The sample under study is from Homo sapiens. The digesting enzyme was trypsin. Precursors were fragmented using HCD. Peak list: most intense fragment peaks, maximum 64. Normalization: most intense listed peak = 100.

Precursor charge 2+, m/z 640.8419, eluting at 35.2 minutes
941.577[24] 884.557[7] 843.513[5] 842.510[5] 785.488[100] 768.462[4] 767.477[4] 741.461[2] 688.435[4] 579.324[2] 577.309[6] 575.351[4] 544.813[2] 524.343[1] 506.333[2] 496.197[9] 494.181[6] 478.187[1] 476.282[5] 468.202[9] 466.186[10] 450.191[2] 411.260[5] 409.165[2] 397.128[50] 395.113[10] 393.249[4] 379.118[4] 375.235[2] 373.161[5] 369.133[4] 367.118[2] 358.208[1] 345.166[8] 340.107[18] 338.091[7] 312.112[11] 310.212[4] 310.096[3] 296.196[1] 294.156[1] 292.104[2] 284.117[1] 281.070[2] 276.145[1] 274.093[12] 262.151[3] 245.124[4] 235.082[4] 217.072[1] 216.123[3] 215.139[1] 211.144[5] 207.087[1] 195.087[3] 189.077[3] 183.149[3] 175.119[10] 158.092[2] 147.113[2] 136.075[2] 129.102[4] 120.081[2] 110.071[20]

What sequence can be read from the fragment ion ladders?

The precursor sits at m/z 640.8419 with charge 2+, so the neutral mass is 1279.669 Da.

The y ladder begins at 19.018 (water plus a proton) and is read from the C-terminus:
y1 175.119: +156.101 = R
y2 262.151: +87.032 = S
y3 375.235: +113.084 = L/I
y4 476.282: +101.047 = T
y5 575.351: +99.069 = V
y6 688.435: +113.084 = L/I
y7 785.488: +97.053 = P
y8 884.557: +99.069 = V
y9 941.577: +57.020 = G
Whole peptide (MH+) minus the last y ion: 339.10 = an unresolved gap

b series, N-terminal end first, starting from the mass of a proton (1.007):
b? 340.107: +339.100 = an unresolved gap
b? 397.128: +57.021 = G
b? 496.197: +99.069 = V

These singly charged ions give only part of the sequence: <gap 339.100>GVPLVTLSR. Mass does not tell L from I, so L stands for either.

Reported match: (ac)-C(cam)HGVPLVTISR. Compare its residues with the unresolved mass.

Gap 339.100 -> (ac)-C(cam)H (339.100)
Whole peptide: calculated 1279.671 Da, measured 1279.669.

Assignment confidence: 99%
Fragment ions: y1 175.119; y2 262.151; y3 375.235; y4 476.282; y5 575.351; y6 688.435; y7 785.488; y7++ 393.249; y8 884.557; y9 941.577; b2 340.107; b3 397.128; b4 496.197; y1-NH3 158.092; y2-NH3 245.124; y3-NH3 358.208; y7-H2O 767.477; y7-NH3 768.462; b3-H2O 379.118; b4-H2O 478.187; a2 312.112; a3 369.133; a4 468.202; int PL-CO 183.149; int HG 195.087; int PL 211.144; int TI 215.139; int HGV 294.156; int VPL 310.212; int PLVT 411.260; int PLVTI 524.343; immonium H 110.071